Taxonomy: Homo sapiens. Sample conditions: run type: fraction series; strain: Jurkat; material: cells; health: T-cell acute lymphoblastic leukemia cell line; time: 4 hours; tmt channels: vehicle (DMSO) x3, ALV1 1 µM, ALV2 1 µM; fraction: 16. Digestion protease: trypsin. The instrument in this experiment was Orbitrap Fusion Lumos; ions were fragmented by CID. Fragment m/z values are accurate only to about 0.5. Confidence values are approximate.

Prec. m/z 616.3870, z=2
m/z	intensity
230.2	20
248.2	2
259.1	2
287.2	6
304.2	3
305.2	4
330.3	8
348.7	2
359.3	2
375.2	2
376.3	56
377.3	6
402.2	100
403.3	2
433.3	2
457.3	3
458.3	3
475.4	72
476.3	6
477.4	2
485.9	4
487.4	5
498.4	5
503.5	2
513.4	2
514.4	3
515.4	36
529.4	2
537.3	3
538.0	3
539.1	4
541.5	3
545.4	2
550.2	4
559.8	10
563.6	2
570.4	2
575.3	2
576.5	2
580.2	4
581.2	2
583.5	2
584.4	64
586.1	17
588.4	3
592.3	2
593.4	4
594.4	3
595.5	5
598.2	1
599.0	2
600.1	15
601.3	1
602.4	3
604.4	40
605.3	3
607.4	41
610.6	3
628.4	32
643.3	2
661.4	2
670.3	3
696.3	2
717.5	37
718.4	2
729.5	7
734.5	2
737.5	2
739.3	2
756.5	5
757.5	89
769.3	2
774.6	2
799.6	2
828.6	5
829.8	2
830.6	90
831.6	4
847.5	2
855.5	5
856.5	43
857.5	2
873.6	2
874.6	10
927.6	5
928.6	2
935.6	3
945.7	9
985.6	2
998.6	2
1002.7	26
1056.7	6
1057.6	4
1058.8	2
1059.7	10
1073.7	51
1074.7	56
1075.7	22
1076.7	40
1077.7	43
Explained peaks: 376.3 = y1 +K[TMT6plex], 475.4 = y2 +V, 604.4 = y3 +E, 717.5 = y4 +L, 830.6 = y5 +L, 945.7 = y6 +D, 287.2 = b1 +[TMT6plex]-G, 402.2 = b2 +D, 515.4 = b3 +L, 628.4 = b4 +L, 757.5 = b5 +E, 856.5 = b6 +V, 927.6 = y6-H2O, 487.4 = a3, 729.5 = a5, 828.6 = a6, 607.4 = precursor-H2O++, 377.3 = y1 isotope, 403.3 = b2 isotope, 476.3 = y2 isotope, 605.3 = y3 isotope, 718.4 = y4 isotope, 831.6 = y5 isotope, 857.5 = b6 isotope
Peptide call: [TMT6plex]-GDLLEVK[TMT6plex]
Probability: 99%
Modifications: a TMT 6/10/11-plex tag on the N-terminus and a TMT 6/10/11-plex tag on K7
Chemical formula: C50[13C]8H100N10[15N]2O16
Bond coverage: 6 of 6
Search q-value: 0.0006
Protein: N-alpha-acetyltransferase 25, NatB auxiliary subunit (NAA25, Q14CX7)
Position in protein: 821-827
Order taken from the database: none